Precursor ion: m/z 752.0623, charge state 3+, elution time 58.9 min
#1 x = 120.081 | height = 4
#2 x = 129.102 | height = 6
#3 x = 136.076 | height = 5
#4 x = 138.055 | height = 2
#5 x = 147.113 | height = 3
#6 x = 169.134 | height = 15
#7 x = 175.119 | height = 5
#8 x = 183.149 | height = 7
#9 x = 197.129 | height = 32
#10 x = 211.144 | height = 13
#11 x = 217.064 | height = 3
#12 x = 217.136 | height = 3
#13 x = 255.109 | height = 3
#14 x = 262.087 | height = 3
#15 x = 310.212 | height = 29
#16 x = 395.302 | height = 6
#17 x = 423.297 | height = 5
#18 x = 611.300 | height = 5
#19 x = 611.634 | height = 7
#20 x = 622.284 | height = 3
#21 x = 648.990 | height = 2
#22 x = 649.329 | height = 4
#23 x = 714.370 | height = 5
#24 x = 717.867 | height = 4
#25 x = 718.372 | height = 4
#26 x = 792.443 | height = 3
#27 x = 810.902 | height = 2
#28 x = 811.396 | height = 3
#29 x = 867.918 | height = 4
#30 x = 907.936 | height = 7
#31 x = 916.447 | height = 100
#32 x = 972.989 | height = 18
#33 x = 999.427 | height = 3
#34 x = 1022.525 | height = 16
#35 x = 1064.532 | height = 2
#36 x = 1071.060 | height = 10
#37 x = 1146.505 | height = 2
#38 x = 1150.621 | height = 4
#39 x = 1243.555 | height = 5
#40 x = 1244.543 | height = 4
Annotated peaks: 175.119 [y1 +R]; 1064.532 [y8]; 717.867 [y11 2+ +VRD]; 810.902 [y13 2+ +GE]; 867.918 [y14 2+ +N]; 916.447 [y15 2+ +P]; 972.989 [y16 2+ +I]; 1022.525 [y17 2+ +V]; 1071.060 [y18 2+ +P]; 714.370 [y18 3+]; 211.144 [b2 +IP]; 310.212 [b3 +V]; 423.297 [b4 +I]; 907.936 [y15-NH3 2+]; 183.149 [a2]; 395.302 [a4]; 169.134 [internal-PV-CO]; 197.129 [internal-PV]; 136.076 [Y immonium]; 718.372 [y11 2+ isotope]
Rank 1: IPVIPNGEVRDQLQHYGYR (99%)
PTMs: none | Calculated mass: 2253.1654 Da | Matched intensity: 80% | Neutral mass: 2253.165 Da | Order not shown by the fragments: G7-E8, V9-D11, Q12-Y18

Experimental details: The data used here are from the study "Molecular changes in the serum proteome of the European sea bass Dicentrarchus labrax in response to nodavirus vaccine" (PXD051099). Sample source (organism): Dicentrarchus labrax. Recorded for this sample: material: blood serum. Protein cleavage by trypsin. The mass spectrometer used for acquisition was Orbitrap Exploris 480.